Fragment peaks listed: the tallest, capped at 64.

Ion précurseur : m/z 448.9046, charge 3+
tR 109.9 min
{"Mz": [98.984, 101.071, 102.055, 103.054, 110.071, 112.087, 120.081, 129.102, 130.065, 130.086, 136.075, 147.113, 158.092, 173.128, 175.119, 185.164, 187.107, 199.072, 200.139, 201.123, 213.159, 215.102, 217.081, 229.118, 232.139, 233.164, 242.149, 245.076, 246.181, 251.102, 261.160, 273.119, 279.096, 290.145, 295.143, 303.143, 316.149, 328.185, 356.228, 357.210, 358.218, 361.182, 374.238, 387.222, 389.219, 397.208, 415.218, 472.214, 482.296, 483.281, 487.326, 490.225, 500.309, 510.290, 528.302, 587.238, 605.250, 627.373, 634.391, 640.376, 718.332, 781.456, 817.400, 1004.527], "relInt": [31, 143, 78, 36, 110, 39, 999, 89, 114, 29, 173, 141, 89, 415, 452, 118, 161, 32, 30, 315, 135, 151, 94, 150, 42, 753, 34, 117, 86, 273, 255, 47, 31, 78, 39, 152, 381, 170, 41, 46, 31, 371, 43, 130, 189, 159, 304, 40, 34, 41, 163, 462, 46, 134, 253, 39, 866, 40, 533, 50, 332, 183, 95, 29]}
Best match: SLDVLVLDEADR, 0.99
Modified residues: none
Theoretical neutral mass: 1343.6933 Da
Explained intensity: 56%
Bond coverage: 10 of 11
Protein: ATP-dependent RNA helicase DDX55 (DDX55, Q8NHQ9)
Location: 164-175
Protein's organism: Homo sapiens
Order not fixed by the main ion series: S1-L2
Peaks accounted for: [(102.055, "imm(E)"), (112.087, "imm(R-NH3)"), (158.092, "y1-NH3"), (173.128, "a2"), (175.119, "y1"), (185.164, "internal VL-CO"), (187.107, "internal DV-CO"), (201.123, "b2"), (213.159, "internal VL"), (215.102, "internal DV"), (217.081, "internal DE-CO"), (229.118, "internal LD"), (245.076, "internal DE"), (273.119, "y2-NH3"), (290.145, "y2"), (316.149, "b3"), (328.185, "internal LDV"), (361.182, "y3"), (387.222, "a4"), (397.208, "b4-H2O"), (415.218, "b4"), (472.214, "y4-H2O"), (490.225, "y4"), (500.309, "a5"), (510.290, "b5-H2O"), (528.302, "b5"), (587.238, "y5-H2O"), (605.250, "y5"), (627.373, "b6"), (718.332, "y6"), (817.400, "y7")]

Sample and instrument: The analysed material came from Homo sapiens. Recorded for this sample: strain: K562; treatment: none (nuclear proteome); extract: nuclear extract, FASP digest; method: label-free, SAX fractionation; fraction: SAX pH 3. The digesting enzyme was trypsin. Acquired with HCD fragmentation.